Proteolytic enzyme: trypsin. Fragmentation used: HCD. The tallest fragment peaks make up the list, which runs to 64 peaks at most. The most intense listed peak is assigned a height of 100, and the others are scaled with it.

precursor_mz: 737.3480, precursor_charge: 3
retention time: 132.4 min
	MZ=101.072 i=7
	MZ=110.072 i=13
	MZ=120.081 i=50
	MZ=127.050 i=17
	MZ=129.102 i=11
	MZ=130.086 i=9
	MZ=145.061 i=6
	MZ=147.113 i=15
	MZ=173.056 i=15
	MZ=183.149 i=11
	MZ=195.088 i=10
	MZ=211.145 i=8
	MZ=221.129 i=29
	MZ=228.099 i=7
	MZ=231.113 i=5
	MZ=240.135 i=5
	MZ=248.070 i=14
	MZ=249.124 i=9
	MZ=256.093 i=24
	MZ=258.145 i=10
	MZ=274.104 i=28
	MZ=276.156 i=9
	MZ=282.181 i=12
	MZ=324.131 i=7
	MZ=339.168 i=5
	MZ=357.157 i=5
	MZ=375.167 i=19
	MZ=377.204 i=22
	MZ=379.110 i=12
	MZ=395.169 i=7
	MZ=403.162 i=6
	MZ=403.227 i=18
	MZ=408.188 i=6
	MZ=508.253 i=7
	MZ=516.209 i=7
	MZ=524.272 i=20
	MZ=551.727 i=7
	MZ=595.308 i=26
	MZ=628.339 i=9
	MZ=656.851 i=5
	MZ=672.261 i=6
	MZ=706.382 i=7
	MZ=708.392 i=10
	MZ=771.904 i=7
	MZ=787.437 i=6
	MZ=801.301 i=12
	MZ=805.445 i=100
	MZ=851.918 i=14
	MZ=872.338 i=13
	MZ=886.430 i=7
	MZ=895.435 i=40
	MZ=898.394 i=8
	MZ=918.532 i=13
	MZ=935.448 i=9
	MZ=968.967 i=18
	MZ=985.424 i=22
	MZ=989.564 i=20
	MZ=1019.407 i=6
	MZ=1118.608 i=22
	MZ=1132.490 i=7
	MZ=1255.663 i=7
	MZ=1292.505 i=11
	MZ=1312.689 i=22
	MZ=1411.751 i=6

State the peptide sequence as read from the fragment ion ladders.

Converting the precursor at m/z 737.3480 (3+) to neutral mass gives 2209.022 Da.

Series: y; read from: C-terminus; start: water plus a proton (19.018):
y1 147.113: +128.095 = K
y2 276.156: +129.043 = perhaps E
y3 377.204: +101.048 = T
y4 524.272: +147.068 = F
y5 595.308: +71.036 = A
y6 708.392: +113.084 = L/I
y7 805.445: +97.053 = P
y8 918.532: +113.087 = L/I
y9 989.564: +71.032 = A
y10 1118.608: +129.044 = E
y11 1255.663: +137.055 = H
y12 1312.689: +57.026 = G
y13 1411.751: +99.062 = V
Gap from the last y ion to MH+: 798.28 = an unassigned stretch

b ions, from the N-terminus, starting at a proton (1.007):
b2 173.056: +172.049 = tentatively D + G, order unknown
b3 274.104: +101.048 = T
b? 1292.505: +1018.401 = an unassigned stretch

From b 274.104, y 1411.751 and the neutral mass: 525.18 = an unassigned stretch

These singly charged ions give only part of the sequence: (172.049 Da)T(525.18 Da)VGHEALPLAFT(129.043 Da)K. Read L as L or I.

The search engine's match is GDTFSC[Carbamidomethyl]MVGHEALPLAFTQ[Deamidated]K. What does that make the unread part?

GD accounts for the 172.049 gap (calc. 172.048).
FSC[Carbamidomethyl]M accounts for the 525.18 gap (calc. 525.172).
Q[Deamidated] accounts for the 129.043 gap (calc. 129.043).
The peptide's calculated mass is 2209.018 Da.

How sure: 99%
Matched peaks: 147.113 (y1) | 276.156 (y2) | 377.204 (y3) | 524.272 (y4) | 595.308 (y5) | 708.392 (y6) | 805.445 (y7) | 403.227 (y7(2+)) | 918.532 (y8) | 989.564 (y9) | 1118.608 (y10) | 1255.663 (y11) | 628.339 (y11(2+)) | 1312.689 (y12) | 656.851 (y12(2+)) | 1411.751 (y13) | 706.382 (y13(2+)) | 771.904 (y14(2+)) | 851.918 (y15(2+)) | 895.435 (y16(2+)) | 968.967 (y17(2+)) | 173.056 (b2) | 274.104 (b3) | 1292.505 (b12) | 129.102 (y1-18) | 130.086 (y1-17) | 258.145 (y2-18) | 787.437 (y7-18) | 886.430 (y16-18(2+)) | 256.093 (b3-18) | 403.162 (b4-18) | 145.061 (a2) | 183.149 (LP-28 internal) | 195.088 (GH internal) | 211.145 (LP internal) | 221.129 (TF-28 internal) | 231.113 (TF-18 internal) | 248.070 (SC[Carbamidomethyl] internal) | 249.124 (TF internal) | 282.181 (ALP internal) | 324.131 (GHE internal) | 379.110 (SC[Carbamidomethyl]M internal) | 395.169 (GHEA internal) | 110.072 (immonium H) | 120.081 (immonium F)